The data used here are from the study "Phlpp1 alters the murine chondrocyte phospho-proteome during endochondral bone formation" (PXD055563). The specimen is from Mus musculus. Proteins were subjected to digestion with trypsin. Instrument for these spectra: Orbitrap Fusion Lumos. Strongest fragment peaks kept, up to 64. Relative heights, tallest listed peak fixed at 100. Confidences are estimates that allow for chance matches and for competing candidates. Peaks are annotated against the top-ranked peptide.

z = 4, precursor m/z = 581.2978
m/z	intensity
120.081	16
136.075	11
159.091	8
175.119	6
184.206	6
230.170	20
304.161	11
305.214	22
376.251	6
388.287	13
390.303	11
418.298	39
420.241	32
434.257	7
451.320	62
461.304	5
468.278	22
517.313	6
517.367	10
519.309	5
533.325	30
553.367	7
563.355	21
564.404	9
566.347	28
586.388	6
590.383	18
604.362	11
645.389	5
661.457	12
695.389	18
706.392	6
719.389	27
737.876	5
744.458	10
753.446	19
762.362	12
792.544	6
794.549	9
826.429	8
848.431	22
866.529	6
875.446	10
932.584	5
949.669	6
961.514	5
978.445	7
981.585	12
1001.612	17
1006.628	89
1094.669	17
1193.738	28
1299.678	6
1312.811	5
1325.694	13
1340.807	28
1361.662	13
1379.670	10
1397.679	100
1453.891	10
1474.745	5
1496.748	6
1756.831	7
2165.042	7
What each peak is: 451.320 y1 +K(tmtpro); 566.347 y2 +D; 695.389 y3 +E; 826.429 y4 +M; 1361.662 y9; 1474.745 y10 +L; 737.876 y10^2; 420.241 b1 +(tmtpro)-D; 533.325 b2 +L; 604.362 b3 +A; 719.389 b4 +D; 848.431 b5 +E; 961.514 b6 +L; 1397.679 b10; 1496.748 b11 +V; 1756.831 b13 +ME; 1379.670 b10-H2O; 305.214 tag ion
Putative IDs:
  (tmtpro)-DLADELALVDVMEDK(tmtpro) + a calcium ion in place of two protons (+37.947 Da) (site open) (90%)
Protein: L-lactate dehydrogenase A chain (Ldha, P06151)
Protein's organism: Mus musculus